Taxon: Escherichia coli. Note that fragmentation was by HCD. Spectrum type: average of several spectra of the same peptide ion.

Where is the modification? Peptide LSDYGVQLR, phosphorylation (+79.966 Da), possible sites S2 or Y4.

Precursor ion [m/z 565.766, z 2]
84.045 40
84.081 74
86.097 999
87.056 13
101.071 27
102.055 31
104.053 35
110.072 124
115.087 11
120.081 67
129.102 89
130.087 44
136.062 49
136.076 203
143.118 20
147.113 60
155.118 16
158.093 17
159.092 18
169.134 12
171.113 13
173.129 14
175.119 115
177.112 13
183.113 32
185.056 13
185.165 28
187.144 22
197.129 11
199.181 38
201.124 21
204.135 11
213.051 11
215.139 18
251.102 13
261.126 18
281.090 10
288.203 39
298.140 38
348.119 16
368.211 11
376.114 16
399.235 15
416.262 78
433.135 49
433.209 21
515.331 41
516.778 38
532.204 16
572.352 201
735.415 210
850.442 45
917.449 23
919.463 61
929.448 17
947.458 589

The site is S2: LS[+79.9663]DYGVQLR. Compatible with y6++ at 368.211, y6 at 735.415 and y7 at 850.442: S2. Not compatible: Y4.

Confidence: 0.99
Annotated peaks: 86.097 [imm L/I] | 735.415 [y6] | 136.076 [imm Y] | 572.352 [y5] | 175.119 [y1] | 416.262 [y3] | 919.463 [y8-H3PO4] | 850.442 [y7] | 515.331 [y4] | 84.045 [imm Q-NH3] | 288.203 [y2] | 516.778 [precursor-H3PO4++] | 298.140 [b3-H3PO4] | 183.113 [b2-H3PO4] | 101.071 [imm Q] | 158.093 [y1-NH3] | 399.235 [y3-NH3] | 368.211 [y6++] | 281.090 [b2]